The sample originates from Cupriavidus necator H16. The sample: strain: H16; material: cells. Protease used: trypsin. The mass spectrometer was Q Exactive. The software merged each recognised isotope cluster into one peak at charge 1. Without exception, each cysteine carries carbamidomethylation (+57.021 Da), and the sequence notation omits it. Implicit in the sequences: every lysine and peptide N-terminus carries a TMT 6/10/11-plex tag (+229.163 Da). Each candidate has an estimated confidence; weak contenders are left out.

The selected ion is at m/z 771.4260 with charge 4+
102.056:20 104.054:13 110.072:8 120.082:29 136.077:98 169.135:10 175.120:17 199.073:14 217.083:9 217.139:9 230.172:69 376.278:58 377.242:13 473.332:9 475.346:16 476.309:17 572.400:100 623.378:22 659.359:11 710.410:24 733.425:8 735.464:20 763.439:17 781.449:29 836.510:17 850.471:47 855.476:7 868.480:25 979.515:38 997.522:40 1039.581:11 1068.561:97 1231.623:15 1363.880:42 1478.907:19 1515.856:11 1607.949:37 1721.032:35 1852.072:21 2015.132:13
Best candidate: FVFSASEAYMIEDGKITYPVK
How sure: 0.99
Modifications: only the fixed ones; Chemical formula: C136[13C]12H227N26[15N]3O39S; Calculated monoisotopic mass: 3081.6705 Da; Precursor mass error: +1.4 ppm; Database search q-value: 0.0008; Organism: Cupriavidus necator; Observed mass: 3081.675 Da; Order taken from the database: G14-I16
Ion assignments:
102.056,immonium E
104.054,immonium M
120.082,immonium F
136.077,immonium Y
199.073,internal-SE-18
217.083,internal-SE
230.172,cleaved tag
376.278,y1
377.242,b1
475.346,y2
476.309,b2
572.400,y3
623.378,b3
659.359,internal-EDGK
710.410,b4
735.464,y4
763.439,b5-18
781.449,b5
836.510,y5
850.471,b6-18
868.480,b6
979.515,b7-18
997.522,b7
1068.561,b8
1231.623,b9
1363.880,y8
1478.907,y9
1607.949,y10
1721.032,y11
1852.072,y12
2015.132,y13